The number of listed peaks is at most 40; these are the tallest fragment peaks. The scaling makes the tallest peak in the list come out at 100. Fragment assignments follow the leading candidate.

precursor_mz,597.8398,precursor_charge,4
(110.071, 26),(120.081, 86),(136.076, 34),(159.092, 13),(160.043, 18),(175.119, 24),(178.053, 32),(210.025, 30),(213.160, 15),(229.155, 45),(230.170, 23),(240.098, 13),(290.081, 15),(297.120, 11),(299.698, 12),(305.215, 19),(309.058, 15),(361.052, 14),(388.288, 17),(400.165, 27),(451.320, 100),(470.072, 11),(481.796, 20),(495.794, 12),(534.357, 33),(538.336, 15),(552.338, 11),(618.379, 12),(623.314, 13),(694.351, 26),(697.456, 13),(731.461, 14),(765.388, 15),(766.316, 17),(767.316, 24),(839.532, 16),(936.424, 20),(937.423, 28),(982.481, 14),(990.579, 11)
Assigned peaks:
451.320  y1 +K(tmtpro)
299.698  y2++ +F
697.456  y3 +V
534.357  b2 +TK(tmtpro)
990.579  b6
495.794  b6++
552.338  b7++ +I
120.081  imm F
305.215  intact tag
Possible sequences: {"TK(tmtpro)DDIIIC(cam)EIGEVFK(tmtpro)": "90%"}
PTMs: a TMTpro tag on K2, carbamidomethylation on C8 and a TMTpro tag on K15
Chemical formula: C95[13C]14H180N20[15N]4O32S
Error: +1.4 ppm
Intensity explained: 32%
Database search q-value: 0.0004
From protein: Sorting and assembly machinery component 50 homolog (Samm50, Q8BGH2)
Location: 58-72
Observed mass: 2387.330 Da
Stretches of unproven order: T1-K2, D3-I6, C8-E12

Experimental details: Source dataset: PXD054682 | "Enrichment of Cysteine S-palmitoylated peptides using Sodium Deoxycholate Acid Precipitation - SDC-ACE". Species in the dataset: Acyrthosiphon pisum and Mus musculus. Sample details: material: tissue membrane protein fraction (pooled TMT mix of six tissues); tmt channels: kidney, heart, brain, liver, brown adipose tissue, white adipose tissue (2 replicates each), tissue mixture; extract: SDC-ACE enriched de-palmitoylated peptides; method: TMTpro labelling, high pH RP fractionation, Orbitrap Exploris 480, HCD; fraction: high pH fraction 05. The digestion used trypsin. Peptides were fragmented with HCD.